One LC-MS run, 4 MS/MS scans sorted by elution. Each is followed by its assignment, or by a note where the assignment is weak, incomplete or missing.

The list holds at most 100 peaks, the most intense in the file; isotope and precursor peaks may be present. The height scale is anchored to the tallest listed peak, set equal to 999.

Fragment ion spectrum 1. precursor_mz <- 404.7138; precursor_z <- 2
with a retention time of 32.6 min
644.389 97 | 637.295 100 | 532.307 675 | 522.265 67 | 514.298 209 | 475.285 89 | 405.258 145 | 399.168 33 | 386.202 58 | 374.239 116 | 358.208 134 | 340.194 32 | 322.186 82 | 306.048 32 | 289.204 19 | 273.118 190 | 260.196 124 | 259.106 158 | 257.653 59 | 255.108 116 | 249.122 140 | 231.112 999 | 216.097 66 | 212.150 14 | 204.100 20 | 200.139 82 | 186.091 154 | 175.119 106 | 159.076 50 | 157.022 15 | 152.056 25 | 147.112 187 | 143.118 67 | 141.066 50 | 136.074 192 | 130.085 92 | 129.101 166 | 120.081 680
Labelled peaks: y1 +K (147.112) | y2 +I (260.196) | y3 +N (374.239) | y4 +T (475.285) | y5 +G (532.307) | y6^2+ +F (340.194) | y1-18 (129.101) | y1-17 (130.085) | y5-18 (514.298) | y5-18^2+ (257.653) | b2-18 (259.106) | a2 (249.122) | int(GT-18) (141.066) | int(GT) (159.076) | int(TN) (216.097) | int(GTN-18) (255.108) | int(GTN) (273.118) | int(GTNI) (386.202) | immonium F (120.081)
Leading candidate: EFGTNIK (prob. 0.98)
Formula: C36H57N9O12; Precursor mass error: +0.5 ppm; Explained intensity: 58%; Neutral mass: 807.413 Da

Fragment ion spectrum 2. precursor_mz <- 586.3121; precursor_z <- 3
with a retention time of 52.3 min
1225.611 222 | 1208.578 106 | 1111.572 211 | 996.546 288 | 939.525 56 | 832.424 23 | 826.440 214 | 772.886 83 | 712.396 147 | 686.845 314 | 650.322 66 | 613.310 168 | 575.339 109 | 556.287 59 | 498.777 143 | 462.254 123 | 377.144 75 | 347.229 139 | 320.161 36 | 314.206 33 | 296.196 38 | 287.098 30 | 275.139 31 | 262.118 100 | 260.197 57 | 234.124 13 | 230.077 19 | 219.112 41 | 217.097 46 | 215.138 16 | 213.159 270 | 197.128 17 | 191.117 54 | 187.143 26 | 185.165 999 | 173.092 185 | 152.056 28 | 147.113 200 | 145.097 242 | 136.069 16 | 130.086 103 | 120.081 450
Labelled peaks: y1 +K (147.113) | y2 +I (260.197) | y13^2+ (772.886) | b2 +LV (213.159) | b9 (996.546) | y1-17 (130.086) | a2 (185.165)
Leading candidate: LVQAQNLTQGWEEIK (prob. 0.55)
Neutral mass: 1755.914 Da

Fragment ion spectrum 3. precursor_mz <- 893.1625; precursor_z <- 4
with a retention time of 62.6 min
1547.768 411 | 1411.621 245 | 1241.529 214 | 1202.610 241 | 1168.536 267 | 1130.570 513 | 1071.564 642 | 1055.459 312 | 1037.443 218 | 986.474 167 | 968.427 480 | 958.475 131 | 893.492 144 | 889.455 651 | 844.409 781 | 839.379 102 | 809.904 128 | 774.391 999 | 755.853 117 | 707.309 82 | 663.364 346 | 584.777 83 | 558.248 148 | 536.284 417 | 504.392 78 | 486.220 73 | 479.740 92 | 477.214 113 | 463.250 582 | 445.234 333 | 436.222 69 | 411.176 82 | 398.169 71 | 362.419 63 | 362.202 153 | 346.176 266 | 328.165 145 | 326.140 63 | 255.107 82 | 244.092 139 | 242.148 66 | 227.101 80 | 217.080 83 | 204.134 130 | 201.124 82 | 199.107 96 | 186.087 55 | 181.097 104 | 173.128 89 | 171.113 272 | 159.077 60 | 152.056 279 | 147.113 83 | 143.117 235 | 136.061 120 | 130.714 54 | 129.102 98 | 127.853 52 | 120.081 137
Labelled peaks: y1 +K (147.113) | y2 +G (204.134) | y4 +GT (362.202) | y5 +T (463.250) | y7 +TV (663.364) | y9 +PE (889.455) | y9^2+ (445.234) | b2 +GI (171.113) | b8 (839.379) | b9 +E (968.427) | b10 +S (1055.459) | b11 +L (1168.536) | b11^2+ (584.777) | b13 +QD (1411.621) | b14^2+ +V (755.853) | y1-18 (129.102) | y8-18 (774.391) | y10-98 (958.475) | y10-98^2+ (479.740) | y11-98 (1071.564) | y11-98^2+ (536.284) | y12-98 (1202.610) | y15-98 (1547.768) | y16-98^2+ (809.904) | b10-18 (1037.443) | a2 (143.117) | int(SA) (159.077) | int(IS-28) (173.128) | int(PT-18) (181.097) | int(GQ) (186.087) | int(PT) (199.107) | int(IS) (201.124) | int(SE) (217.080) | int(PE) (227.101) | int(LQ) (242.148) | int(QD) (244.092) | int(PTF-18) (328.165) | int(PTF) (346.176) | int(PTFM) (477.214) | immonium F (120.081)
Leading candidate: GISEDSHLESLQDVGQSAAPTFMIS[Phospho]PETVTGTGK (prob. 0.99)
Formula: C148H238N39O59PS; Precursor mass error: -2.0 ppm; Explained intensity: 75%; Neutral mass: 3568.621 Da

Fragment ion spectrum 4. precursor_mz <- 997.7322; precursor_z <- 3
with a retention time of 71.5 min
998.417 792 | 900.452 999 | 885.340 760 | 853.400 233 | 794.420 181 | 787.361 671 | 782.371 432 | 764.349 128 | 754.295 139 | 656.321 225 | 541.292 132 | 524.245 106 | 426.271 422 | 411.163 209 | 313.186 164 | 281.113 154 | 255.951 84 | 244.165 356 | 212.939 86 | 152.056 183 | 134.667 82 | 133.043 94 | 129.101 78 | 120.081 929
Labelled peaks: y2 +PK (244.165) | y3 +S[Phospho] (411.163) | y4 +L (524.245) | y6 +DD (754.295) | y7 +M (885.340) | y1-18 (129.101) | y3-98 (313.186) | y4-98 (426.271) | y5-98 (541.292) | y6-98 (656.321) | y7-98 (787.361) | y8-98 (900.452) | b9-98 (782.371) | b10-98 (853.400) | immonium F (120.081) | immonium C(cam) (133.043)
Leading candidate: GSATAES[Phospho]PVAC[Carbamidomethyl]SNSC[Carbamidomethyl]SSFILMDDLS[Phospho]PK (prob. 0.60) / GS[Phospho]ATAESPVAC[Carbamidomethyl]SNSC[Carbamidomethyl]SSFILMDDLS[Phospho]PK (prob. 0.10) / GSAT[Phospho]AESPVAC[Carbamidomethyl]SNSC[Carbamidomethyl]SSFILMDDLS[Phospho]PK (prob. 0.10)
Neutral mass: 2990.175 Da

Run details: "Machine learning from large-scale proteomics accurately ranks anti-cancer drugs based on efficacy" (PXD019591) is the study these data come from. The specimen is from Homo sapiens. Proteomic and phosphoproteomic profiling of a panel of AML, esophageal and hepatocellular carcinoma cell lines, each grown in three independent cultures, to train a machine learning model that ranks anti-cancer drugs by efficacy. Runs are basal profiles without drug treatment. Recorded for this sample: material: cancer cell line. The protease used was trypsin. The mass spectrometer was Q Exactive Plus.